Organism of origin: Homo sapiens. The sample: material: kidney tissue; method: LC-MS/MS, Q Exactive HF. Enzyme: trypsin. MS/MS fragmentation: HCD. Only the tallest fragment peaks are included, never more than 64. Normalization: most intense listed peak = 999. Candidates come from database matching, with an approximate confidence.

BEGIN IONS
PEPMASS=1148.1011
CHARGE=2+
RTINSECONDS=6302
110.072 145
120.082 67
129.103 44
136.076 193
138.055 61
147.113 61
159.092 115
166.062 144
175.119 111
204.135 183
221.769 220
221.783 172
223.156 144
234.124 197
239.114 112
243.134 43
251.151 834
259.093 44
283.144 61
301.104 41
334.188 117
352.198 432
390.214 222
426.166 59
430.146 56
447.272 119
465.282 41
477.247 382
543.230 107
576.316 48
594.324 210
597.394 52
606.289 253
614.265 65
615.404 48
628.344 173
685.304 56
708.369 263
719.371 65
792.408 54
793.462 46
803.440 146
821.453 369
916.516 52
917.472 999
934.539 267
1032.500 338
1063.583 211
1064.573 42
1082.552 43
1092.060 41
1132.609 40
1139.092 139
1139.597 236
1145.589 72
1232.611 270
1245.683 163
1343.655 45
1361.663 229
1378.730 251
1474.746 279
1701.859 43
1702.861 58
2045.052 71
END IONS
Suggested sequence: LHTLENLLESIDPTLESWGK
Certainty: 99%
Modifications: none; Calculated monoisotopic mass: 2294.1794 Da; Backbone bonds with an ion: 17 of 19; From protein: Zinc finger FYVE domain-containing protein 26 (ZFYVE26, Q68DK2); Position in protein: 2217-2236; Species: Homo sapiens; Precursor neutral mass: 2294.188 Da; Residues the ladder does not order: L1-H2, P13-T14
Peak assignments: imm. H 110.072, y1-H2O 129.103, y1 147.113, imm. W 159.092, y2 204.135, a2 223.156, internal HT 239.114, internal LE 243.134, b2 251.151, b3-H2O 334.188, b3 352.198, y3 390.214, b4-H2O 447.272, b4 465.282, y4 477.247, b5-H2O 576.316, b5 594.324, y5 606.289, b6 708.369, y6 719.371, a7 793.462, b7-H2O 803.440, b7 821.453, b8-H2O 916.516, y8 917.472, b8 934.539, y9 1032.500, b9 1063.583, y19-H2O 2+ 1082.552, b10-H2O 1132.609, p-H2O 2+ 1139.092, p-NH3 2+ 1139.597, y10 1145.589, y11 1232.611, b11-H2O 1245.683, y12-H2O 1343.655, y12 1361.663, b12 1378.730, y13 1474.746, y15 1701.859, y15 iso1 1702.861, y18 2045.052